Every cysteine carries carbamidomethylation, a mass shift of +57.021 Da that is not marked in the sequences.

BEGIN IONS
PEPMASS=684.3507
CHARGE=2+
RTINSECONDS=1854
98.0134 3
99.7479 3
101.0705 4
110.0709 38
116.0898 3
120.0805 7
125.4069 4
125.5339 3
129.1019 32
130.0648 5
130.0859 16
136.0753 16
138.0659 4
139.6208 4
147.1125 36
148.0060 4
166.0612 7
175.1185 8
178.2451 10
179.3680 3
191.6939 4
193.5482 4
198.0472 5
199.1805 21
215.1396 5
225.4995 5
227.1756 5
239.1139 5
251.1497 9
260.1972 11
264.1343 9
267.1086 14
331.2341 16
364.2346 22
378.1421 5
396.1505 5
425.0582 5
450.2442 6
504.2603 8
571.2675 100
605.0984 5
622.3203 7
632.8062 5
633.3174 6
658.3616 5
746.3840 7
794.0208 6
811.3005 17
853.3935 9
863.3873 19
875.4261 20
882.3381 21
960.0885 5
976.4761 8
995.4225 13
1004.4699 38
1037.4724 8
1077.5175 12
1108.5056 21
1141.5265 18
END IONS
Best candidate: LIHEENWDAIK (99%)
Modifications: none | Molecular formula: C62H94N16O19 | Matched intensity: 63% | Organism: Prevotella intermedia | Stretches of unproven order: N6-D8
Assignments: 571.27 (y9++), 110.07 (imm(H)), 1004.47 (y8), 147.11 (y1), 129.10 (y1-H2O), 364.23 (b3), 1108.51 (b9), 199.18 (a2), 875.43 (y7), 1141.53 (y9), 331.23 (y3), 130.09 (y1-NH3), 267.11 (internal-HE), 260.20 (y2), 251.15 (internal-IH), 1037.47 (b8), 746.38 (y6), 622.32 (b5), 378.14 (internal-HEE-H2O), 239.11 (internal-HE-CO), 227.18 (b2), 396.15 (internal-HEE)
Apparently also in the isolation window: QYTICAQPMTR, 2+, precursor 684.82. Ions: 175.12 (y1), 504.26 (y4), 863.39 (y7), 976.48 (y8), 1077.52 (y9)

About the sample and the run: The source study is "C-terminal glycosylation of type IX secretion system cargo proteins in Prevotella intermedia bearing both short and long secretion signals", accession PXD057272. Material from Prevotella intermedia ATCC 25611 = DSM 20706 was analysed. The sample: strain: ATCC 25611; medium: brain-heart infusion and tryptic soy broth with hemin, vitamin K and cysteine; time: 24 h growth. Proteins were digested with trypsin. These spectra were measured on Orbitrap Fusion Lumos.